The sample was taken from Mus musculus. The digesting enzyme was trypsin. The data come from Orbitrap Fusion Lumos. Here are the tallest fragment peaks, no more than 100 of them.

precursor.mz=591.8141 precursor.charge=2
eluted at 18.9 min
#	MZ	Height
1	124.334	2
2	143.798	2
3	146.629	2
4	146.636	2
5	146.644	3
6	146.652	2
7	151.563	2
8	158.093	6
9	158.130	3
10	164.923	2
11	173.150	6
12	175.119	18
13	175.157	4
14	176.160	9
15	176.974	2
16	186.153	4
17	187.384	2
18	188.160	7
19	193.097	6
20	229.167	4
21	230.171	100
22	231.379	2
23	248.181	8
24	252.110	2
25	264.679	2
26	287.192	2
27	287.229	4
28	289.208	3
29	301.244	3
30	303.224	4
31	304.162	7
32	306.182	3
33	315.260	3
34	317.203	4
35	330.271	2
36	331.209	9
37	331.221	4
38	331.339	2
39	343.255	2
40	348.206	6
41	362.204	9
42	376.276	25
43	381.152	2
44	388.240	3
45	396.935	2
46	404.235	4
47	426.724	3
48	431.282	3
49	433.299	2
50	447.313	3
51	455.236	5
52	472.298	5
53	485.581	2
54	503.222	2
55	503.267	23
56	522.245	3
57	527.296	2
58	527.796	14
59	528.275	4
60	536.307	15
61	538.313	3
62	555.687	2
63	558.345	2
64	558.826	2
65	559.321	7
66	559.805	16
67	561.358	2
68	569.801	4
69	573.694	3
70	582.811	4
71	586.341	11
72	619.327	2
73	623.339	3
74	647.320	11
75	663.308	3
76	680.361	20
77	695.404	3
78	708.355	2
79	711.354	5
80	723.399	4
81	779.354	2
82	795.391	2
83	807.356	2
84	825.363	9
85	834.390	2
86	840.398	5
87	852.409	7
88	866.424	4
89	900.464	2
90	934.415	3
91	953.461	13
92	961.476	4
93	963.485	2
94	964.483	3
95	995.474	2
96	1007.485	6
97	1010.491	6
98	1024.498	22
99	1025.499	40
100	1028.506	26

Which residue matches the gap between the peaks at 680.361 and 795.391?
The distance between the peaks is 115.030, which fits the residue mass of aspartate (D), 115.027.

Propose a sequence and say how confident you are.
[TMT6plex]-TGDGSC[Carbamidomethyl]K[TMT6plex] - firm

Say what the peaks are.
whole tag (230.171) | a1 (303.224) | b1 (331.221) | y1 (376.276) | b2 (388.240) | b3 (503.267) | y2 (536.307) | p-H2O^2 (582.811) | a5 (619.327) | y3 (623.339) | b5 (647.320) | y4 (680.361) | a6 (779.354) | y5 (795.391) | b6 (807.356) | y6 (852.409)
Probable co-eluting peptide: [TMT6plex]-IENHEGVR (2+, m/z 591.83): y1 (175.119) | y3 (331.209) | b2 (472.298) | b3 (586.341) | y6 (711.354) | b4 (723.399) | y7 (840.398)